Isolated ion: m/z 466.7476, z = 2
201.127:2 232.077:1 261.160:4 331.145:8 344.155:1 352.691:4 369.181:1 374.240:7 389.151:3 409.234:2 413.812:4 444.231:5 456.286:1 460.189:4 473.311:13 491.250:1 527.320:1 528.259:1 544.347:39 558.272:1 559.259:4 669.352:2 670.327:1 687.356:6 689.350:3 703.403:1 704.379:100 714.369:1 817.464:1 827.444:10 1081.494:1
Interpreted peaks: y2 +NK 261.160, y3 +L 374.240, y4 +V 473.311, y5 +A 544.347, y6 +C(cam) 704.379, y6^2 352.691, y7 +L 817.464, y7^2 409.234, b3 +DLC(cam) 389.151, b4 +A 460.189, b5 +V 559.259, y4-NH3 456.286, y5-NH3 527.320, y6-NH3 687.356, a2 201.127, int C(cam)A 232.077, int C(cam)AV 331.145, int LC(cam)AV 444.231
Candidate peptides: {"DLC(cam)AVLNK": "99%"}
PTMs: carbamidomethylation on C3
Elemental formula: C39H69N11O13S
Theoretical neutral mass: 931.4797 Da
Error: +1.0 ppm
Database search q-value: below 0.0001
Organism: Phytophthora nicotianae

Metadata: Taxon: Phytophthora nicotianae. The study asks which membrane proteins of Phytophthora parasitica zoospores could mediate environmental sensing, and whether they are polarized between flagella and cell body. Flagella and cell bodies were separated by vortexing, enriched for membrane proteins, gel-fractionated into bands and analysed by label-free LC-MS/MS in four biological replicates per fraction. Conditions of this sample: material: zoospore flagella membrane fraction; time: zoospore stage; medium: V8 liquid medium, then 2% water agar for 7 days, zoospores released in water; extract: membrane-enriched (Mem-PER), SDS-PAGE gel band in-gel tryptic digest. Proteins were digested with trypsin. Instrument | timsTOF Pro.